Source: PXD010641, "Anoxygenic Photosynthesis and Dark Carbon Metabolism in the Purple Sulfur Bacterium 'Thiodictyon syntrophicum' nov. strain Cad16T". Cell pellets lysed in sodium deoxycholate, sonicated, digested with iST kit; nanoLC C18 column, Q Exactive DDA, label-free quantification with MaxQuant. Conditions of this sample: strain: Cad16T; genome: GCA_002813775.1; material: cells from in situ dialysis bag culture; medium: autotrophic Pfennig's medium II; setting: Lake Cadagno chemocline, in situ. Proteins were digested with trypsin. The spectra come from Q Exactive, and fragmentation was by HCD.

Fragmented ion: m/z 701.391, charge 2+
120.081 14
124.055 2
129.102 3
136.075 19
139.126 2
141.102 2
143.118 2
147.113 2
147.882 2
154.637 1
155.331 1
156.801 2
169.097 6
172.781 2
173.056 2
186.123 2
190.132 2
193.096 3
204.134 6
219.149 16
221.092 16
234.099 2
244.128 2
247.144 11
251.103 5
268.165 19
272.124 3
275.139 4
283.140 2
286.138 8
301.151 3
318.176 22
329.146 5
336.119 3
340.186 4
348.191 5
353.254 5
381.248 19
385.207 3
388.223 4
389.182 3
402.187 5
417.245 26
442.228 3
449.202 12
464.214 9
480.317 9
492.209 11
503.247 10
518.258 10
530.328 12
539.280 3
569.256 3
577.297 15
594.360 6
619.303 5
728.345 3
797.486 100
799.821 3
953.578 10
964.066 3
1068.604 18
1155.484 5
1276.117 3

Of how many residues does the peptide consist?
Residues: 14.

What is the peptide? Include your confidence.
YGIDGVPAVIVNGK
Estimated confidence: almost certain
Other possibilities: none found

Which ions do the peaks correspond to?
129.102 (y1-H2O), 136.075 (Y immonium), 141.102 (PA-CO internal), 147.113 (y1), 169.097 (PA internal), 173.056 (DG internal), 186.123 (y2-H2O), 193.096 (a2), 204.134 (y2), 221.092 (b2), 268.165 (VPA internal), 272.124 (DGV internal), 286.138 (GID internal), 301.151 (y3-NH3), 318.176 (y3), 381.248 (PAVI internal), 385.207 (IDGV internal), 417.245 (y4), 449.202 (b4), 480.317 (PAVIV internal), 530.328 (y5), 594.360 (PAVIVN internal), 797.486 (y8), 953.578 (y10), 1068.604 (y11)

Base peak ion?
The annotation at m/z 797.486 is y8, which stands for the last 8 residues (PAVIVNGK), charge 1+.

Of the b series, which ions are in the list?
b2 and b4.

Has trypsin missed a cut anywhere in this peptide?
No missed sites.